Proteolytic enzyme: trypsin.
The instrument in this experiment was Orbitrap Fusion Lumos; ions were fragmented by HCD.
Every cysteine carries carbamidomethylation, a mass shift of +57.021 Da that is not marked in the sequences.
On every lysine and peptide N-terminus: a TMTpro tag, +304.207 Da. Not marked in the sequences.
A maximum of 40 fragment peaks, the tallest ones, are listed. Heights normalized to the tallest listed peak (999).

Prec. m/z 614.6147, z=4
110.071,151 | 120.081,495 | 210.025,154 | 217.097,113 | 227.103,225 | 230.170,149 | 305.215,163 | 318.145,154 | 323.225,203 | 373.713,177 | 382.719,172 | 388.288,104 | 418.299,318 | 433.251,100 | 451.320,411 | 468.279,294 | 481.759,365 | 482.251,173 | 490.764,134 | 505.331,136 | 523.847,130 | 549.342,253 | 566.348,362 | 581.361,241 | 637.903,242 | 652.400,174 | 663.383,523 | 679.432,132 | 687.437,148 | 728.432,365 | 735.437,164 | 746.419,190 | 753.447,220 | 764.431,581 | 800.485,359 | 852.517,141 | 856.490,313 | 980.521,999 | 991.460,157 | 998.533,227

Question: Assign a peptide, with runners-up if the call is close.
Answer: YFLQPEVLDKYK [near certain, 99%]

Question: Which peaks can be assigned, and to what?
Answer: {"120.081": "imm F", "451.320": "y(1)", "728.432": "b(3)", "800.485": "y(8)++", "856.490": "b(4)", "468.279": "b(1)", "637.903": "y(5)++", "581.361": "y(4)++", "305.215": "tag ion", "687.437": "y(6)++", "523.847": "y(3)++"}

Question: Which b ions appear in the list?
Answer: b1, b3 and b4.

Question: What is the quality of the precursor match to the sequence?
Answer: -1.9 ppm, based on a calculated m/z of 614.6159.

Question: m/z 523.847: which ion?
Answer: m/z 523.847 = y(3)++; the last 3 residues (KYK), charge 2+.